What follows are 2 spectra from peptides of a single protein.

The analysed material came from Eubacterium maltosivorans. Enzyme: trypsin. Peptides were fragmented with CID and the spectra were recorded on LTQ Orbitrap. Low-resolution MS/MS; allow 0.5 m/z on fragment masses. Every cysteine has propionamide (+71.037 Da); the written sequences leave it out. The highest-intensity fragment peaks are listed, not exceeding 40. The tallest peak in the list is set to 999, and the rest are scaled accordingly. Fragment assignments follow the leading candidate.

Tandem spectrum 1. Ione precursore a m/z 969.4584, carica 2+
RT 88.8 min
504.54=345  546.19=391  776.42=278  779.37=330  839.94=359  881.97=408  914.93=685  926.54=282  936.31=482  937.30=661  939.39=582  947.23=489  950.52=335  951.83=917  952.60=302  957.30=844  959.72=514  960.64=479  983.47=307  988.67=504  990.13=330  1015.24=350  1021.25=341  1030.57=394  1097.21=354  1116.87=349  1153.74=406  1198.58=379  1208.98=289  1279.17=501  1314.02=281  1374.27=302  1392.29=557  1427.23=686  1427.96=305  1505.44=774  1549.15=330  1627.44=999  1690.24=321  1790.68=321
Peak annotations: 546.19 is y5, 1097.21 is y9, 1198.58 is y10 +T, 1427.23 is y12 +ND, 1627.44 is y14 +AE, 1279.17 is b10, 1392.29 is b11 +I, 1505.44 is b12 +I, 1374.27 is b11-H2O
Proposed sequence: YM(ox)AENDTQFYIINATK
Reliability: confident

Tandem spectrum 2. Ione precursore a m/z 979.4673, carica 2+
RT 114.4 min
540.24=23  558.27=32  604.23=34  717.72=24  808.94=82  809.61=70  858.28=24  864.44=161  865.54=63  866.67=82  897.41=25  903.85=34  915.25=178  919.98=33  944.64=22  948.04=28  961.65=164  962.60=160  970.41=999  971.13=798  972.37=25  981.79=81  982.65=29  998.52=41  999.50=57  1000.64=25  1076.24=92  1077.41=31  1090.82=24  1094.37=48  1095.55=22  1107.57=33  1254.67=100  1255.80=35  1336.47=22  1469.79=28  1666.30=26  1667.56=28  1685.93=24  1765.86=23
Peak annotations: 604.23 is y5, 864.44 is y7 +FI, 1107.57 is y9 +QD, 1254.67 is y10 +F, 1469.79 is y12 +SK, 808.94 is y13++ +F, 866.67 is y14++ +D, 915.25 is y15++ +P, 1094.37 is b9, 558.27 is b5-H2O, 1076.24 is b9-H2O, 1336.47 is b11-H2O, 1667.56 is b14-NH3, 1765.86 is b15-H2O, 961.65 is y8-H2O or b8-H2O, 970.41 is precursor-H2O++, 865.54 is y7 13C, 1095.55 is b9 13C, 1255.80 is y10 13C
Proposed sequence: EPDFSKFQDFINSEVR
Reliability: confident

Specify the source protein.
Pyruvate:ferredoxin oxidoreductase (nifJ, A0A4P9C5U9).

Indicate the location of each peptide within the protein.
YMAENDTQFYIINATK (531-546), EPDFSKFQDFINSEVR (1125-1140).

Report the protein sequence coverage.
A total of 32 of 1178 residues (3%).